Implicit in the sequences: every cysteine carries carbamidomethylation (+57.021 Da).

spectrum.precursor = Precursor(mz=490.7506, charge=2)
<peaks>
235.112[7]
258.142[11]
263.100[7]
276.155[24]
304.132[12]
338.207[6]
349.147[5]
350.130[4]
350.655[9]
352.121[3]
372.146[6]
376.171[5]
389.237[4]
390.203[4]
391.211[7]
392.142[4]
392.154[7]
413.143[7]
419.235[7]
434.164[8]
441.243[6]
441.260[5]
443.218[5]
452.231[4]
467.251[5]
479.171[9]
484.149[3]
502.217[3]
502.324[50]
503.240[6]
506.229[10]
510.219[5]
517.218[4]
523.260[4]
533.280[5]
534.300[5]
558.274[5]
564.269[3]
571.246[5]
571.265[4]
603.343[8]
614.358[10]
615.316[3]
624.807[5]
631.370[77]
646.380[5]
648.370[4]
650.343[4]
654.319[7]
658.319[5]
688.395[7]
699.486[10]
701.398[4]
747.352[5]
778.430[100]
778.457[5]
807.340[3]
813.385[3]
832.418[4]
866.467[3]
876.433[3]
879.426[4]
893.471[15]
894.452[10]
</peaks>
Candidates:
- SDFELLEK [confident, 99%]
Molecular formula: C44H69N9O16; Precursor mass error: +0.4 ppm; Share of listed intensity explained: 53%; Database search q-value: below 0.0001; Organism: Flavobacterium johnsoniae; Observed mass: 979.487 Da
What each peak is:
y2-H2O+	258.142
internal DF	263.100
y2+	276.155
b3+	350.130
y3+	389.237
internal FEL	390.203
internal DFE	392.142
b4+	479.171
y4+	502.324
y5+	631.370
y6+	778.430
y7-NH3+	876.433
y7+	893.471

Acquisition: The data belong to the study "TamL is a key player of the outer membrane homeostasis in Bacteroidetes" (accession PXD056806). The sample under study is from Flavobacterium johnsoniae. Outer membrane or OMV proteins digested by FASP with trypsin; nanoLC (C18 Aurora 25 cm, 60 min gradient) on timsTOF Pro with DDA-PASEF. Sample conditions: medium: CYE medium. The digest was prepared with trypsin. Instrument: timsTOF Pro.